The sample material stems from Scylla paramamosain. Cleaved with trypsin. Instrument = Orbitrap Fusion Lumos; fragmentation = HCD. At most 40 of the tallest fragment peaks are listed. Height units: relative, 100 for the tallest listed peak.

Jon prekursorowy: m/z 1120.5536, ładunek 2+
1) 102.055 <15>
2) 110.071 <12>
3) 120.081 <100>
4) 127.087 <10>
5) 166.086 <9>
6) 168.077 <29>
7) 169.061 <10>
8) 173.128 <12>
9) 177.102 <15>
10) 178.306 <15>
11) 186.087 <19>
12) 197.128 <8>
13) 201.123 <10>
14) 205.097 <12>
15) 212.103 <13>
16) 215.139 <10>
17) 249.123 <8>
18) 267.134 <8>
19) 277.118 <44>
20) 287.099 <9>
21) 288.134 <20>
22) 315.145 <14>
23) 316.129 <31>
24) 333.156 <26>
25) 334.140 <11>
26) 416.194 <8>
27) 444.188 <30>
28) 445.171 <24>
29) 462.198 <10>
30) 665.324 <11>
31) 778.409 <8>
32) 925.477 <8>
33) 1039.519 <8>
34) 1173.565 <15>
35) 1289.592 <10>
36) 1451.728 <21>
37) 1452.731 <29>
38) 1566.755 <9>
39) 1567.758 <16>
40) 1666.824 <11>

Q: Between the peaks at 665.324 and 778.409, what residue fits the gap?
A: The separation is 113.085, consistent with leucine or isoleucine (L/I) at residue mass 113.084.

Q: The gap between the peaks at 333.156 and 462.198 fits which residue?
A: Gap: 129.042 | Match: glutamate (E) | Residue mass: 129.043

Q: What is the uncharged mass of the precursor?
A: A neutral mass of 2239.093 Da follows from (m/z − 1.00728) × 2.

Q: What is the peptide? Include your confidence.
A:
1. QGFEIVDGNLQNFIRDDLF	0.99

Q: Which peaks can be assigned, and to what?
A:
y1: 166.086
y5: 665.324
y6: 778.409
y7: 925.477
y8: 1039.519
y12: 1451.728
y13: 1566.755
b2: 186.087
b3: 333.156
b4: 462.198
b2-H2O: 168.077
b2-NH3: 169.061
b3-H2O: 315.145
b3-NH3: 316.129
b4-H2O: 444.188
b4-NH3: 445.171
internal-GF-CO: 177.102
internal-GF: 205.097
internal-FE-CO: 249.123
internal-FE: 277.118
internal-DGN: 287.099
internal-GFE: 334.140
imm. E: 102.055
imm. F: 120.081
y12 iso1: 1452.731
y13 iso1: 1567.758

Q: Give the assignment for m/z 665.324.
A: The ion y5 accounts for m/z 665.324: the last 5 residues (RDDLF), charge 1+.

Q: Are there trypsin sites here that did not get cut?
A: missed=1; after R15.

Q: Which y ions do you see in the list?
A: y1, y5, y6, y7, y8, y12 and y13.